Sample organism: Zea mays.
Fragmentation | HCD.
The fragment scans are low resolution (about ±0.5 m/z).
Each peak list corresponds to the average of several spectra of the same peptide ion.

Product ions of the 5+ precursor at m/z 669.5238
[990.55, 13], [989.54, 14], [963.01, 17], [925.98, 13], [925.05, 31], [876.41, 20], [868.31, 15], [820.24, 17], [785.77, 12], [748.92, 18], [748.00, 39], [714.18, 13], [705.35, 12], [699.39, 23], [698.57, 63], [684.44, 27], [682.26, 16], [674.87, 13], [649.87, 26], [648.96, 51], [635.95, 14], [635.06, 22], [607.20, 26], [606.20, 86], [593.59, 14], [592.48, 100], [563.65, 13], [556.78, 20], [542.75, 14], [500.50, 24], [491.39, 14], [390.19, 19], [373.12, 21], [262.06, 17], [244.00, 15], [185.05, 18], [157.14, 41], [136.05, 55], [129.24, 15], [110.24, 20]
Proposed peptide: ALMAAHSPPLHGLVVPSEDAHQ[Deamidated]SEYVSEQDK
Chance of being right: 98%
Mods: deamidation on Q22
Chemical formula: C145H223N39O50S
Explained intensity: 70%
Backbone bonds with an ion: 15 of 30
What each peak is:
[990.55, 13] [unknown], [989.54, 14] [b10], [963.01, 17] [y26+++], [925.98, 13] [unknown], [925.05, 31] [y16++], [876.41, 20] [b9], [868.31, 15] [y7], [820.24, 17] [unknown], [785.77, 12] [y21+++], [748.92, 18] [unknown], [748.00, 39] [b15++], [714.18, 13] [unknown], [705.35, 12] [y6], [699.39, 23] [unknown], [698.57, 63] [b14++], [684.44, 27] [unknown], [682.26, 16] [b7], [674.87, 13] [unknown], [649.87, 26] [unknown], [648.96, 51] [b13++], [635.95, 14] [unknown], [635.06, 22] [unknown], [607.20, 26] [y5 isotope], [606.20, 86] [y5], [593.59, 14] [unknown], [592.48, 100] [b12++], [563.65, 13] [b11++], [556.78, 20] [unknown], [542.75, 14] [y9++], [500.50, 24] [unknown], [491.39, 14] [unknown], [390.19, 19] [y3 or b8++], [373.12, 21] [y3-NH3], [262.06, 17] [y2], [244.00, 15] [y2-H2O], [185.05, 18] [b2], [157.14, 41] [a2], [136.05, 55] [imm. Y], [129.24, 15] [unknown], [110.24, 20] [unknown]